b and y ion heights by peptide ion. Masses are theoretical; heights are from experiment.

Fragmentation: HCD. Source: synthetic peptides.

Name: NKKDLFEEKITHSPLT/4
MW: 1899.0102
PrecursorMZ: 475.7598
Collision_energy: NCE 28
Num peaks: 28
120.066 999 y_1
233.150 30 y_2
243.145 50 b_2
243.637 40 b_4^2
300.179 20 b_5^2
330.202 30 y_3
371.240 10 b_3
373.713 50 b_6^2
415.899 10 b_10^3
417.234 20 y_4
438.235 80 b_7^2
449.582 10 b_11^3
486.267 120 b_4
495.268 220 b_12^3
502.756 70 b_8^2
524.279 959 b_13^3
556.630 719 b_14^3
566.803 60 b_9^2
577.806 20 y_10^2
594.325 609 b_15^3
599.351 30 b_5
623.346 20 b_10^2
651.340 20 y_11^2
742.399 60 b_12^2
746.420 40 b_6
785.915 260 b_13^2
875.462 30 b_7
1004.505 20 b_8

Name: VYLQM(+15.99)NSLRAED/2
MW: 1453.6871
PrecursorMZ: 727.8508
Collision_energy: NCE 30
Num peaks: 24
134.045 40 y_1
263.087 40 y_2
263.139 999 b_2
334.124 30 y_3
376.223 170 b_3
476.214 30 y_8^2
490.226 270 y_4
504.282 60 b_4
540.243 200 y_9^2
561.292 90 b_9^2
596.785 270 y_10^2
603.310 140 y_5
651.317 40 b_5
661.332 50 b_11^2
678.317 100 y_11^2
690.342 190 y_6
765.360 20 b_6
804.385 380 y_7
852.392 10 b_7
951.420 559 y_8
1079.479 420 y_9
1121.577 50 b_9
1192.563 410 y_10
1355.626 40 y_11

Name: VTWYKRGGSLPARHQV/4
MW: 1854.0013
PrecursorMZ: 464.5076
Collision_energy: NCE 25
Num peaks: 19
118.086 20 y_1
201.123 140 b_2
246.145 20 y_2
354.201 110 y_6^2
393.223 10 y_11^3
435.921 30 y_12^3
474.756 30 b_8^2
490.276 140 y_13^3
511.281 20 y_10^2
537.295 140 b_14^3
552.302 939 y_14^3
574.814 20 b_10^2
579.981 120 b_15^3
585.985 999 y_15^3
610.342 10 y_5
653.379 30 y_12^2
707.395 80 y_6
734.910 70 y_13^2
948.505 10 b_8